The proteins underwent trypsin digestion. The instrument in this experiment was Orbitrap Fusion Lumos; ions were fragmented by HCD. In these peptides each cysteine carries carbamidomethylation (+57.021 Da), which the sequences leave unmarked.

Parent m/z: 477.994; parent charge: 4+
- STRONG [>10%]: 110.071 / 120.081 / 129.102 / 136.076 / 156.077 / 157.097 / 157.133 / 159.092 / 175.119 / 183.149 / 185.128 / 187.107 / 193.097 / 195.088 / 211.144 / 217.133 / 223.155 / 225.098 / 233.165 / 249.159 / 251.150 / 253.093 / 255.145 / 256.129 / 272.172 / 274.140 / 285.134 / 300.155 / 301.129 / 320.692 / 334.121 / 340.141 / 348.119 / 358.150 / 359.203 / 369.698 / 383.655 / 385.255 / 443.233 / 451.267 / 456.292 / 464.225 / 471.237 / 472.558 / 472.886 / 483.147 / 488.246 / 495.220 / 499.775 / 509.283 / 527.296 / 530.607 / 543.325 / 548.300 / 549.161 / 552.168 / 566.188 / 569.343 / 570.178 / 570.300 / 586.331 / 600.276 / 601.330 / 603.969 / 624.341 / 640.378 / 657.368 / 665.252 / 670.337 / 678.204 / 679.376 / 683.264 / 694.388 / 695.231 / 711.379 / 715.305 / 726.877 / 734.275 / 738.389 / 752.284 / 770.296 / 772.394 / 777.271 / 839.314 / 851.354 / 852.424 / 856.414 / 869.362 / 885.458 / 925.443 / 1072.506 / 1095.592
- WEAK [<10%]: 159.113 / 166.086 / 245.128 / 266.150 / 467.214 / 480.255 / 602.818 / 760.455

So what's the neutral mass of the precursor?
Subtract 1.00728 from the m/z and multiply the result by 4: 1907.947 Da.

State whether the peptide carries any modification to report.
No modifications to list.

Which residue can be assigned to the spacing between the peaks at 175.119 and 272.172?
The match is proline (P): gap 97.053, residue mass 97.053.

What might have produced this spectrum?
VGYHLEDPLFHLESPR [0.99]

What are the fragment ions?
- 175.119: y1
- 272.172: y2
- 359.203: y3
- 488.246: y4
- 601.330: y5
- 738.389: y6
- 369.698: y6++
- 885.458: y7
- 443.233: y7++
- 499.775: y8++
- 1095.592: y9
- 548.300: y9++
- 670.337: y11++
- 726.877: y12++
- 530.607: y13+++
- 603.969: y15+++
- 157.097: b2
- 570.300: b5
- 255.145: y2-NH3
- 129.102: a2
- 358.150: int(GYH)
- 471.237: int(GYHL)
- 495.220: int(HLED)
- 110.071: imm H
- 120.081: imm F
- 136.076: imm Y

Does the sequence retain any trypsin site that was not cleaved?
Count: 0.

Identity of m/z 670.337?
For m/z 670.337, the assignment is y11++: the last 11 residues (EDPLFHLESPR), charge 2+.